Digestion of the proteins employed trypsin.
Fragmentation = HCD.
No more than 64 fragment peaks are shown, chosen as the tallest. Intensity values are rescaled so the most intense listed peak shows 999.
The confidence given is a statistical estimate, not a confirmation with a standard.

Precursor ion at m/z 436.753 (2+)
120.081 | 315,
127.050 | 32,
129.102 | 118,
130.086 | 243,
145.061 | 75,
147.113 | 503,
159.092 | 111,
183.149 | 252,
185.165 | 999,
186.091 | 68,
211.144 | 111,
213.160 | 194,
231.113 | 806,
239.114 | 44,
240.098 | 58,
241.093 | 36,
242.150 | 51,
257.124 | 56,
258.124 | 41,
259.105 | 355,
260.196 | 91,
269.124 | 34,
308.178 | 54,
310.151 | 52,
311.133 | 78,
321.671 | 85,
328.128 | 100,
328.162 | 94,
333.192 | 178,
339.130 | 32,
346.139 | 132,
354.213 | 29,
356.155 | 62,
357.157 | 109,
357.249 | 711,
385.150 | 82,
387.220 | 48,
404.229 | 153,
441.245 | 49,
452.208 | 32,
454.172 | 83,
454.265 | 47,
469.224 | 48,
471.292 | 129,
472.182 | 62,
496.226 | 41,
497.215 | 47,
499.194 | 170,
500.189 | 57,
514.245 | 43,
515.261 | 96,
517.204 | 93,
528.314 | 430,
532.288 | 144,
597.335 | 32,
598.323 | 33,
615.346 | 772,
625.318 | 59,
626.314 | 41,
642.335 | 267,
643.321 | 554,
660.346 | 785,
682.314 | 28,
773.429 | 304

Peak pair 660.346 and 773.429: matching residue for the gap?
A difference of 113.083 is observed; it matches leucine or isoleucine (L/I), residue mass 113.084.

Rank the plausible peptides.
VIQQAWK 99%

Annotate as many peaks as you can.
a2 at 185.165, y5 at 660.346, y5-NH3 at 643.321, y1 at 147.113, y6 at 773.429, y1-NH3 at 130.086, b2 at 213.160, y2 at 333.192, y3 at 404.229, y4 at 532.288, y1-H2O at 129.102, imm W at 159.092, y4-NH3 at 515.261, int(QQA) at 328.162, int(IQQA) at 441.245, y6++ at 387.220

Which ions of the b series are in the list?
b2.

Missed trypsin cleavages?
No.

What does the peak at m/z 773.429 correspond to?
That's y6 at m/z 773.429, in other words the last 6 residues (IQQAWK), charge 1+.

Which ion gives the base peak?
m/z 185.165 is due to a2, that is, the first 2 residues (VI), charge 1+, minus CO.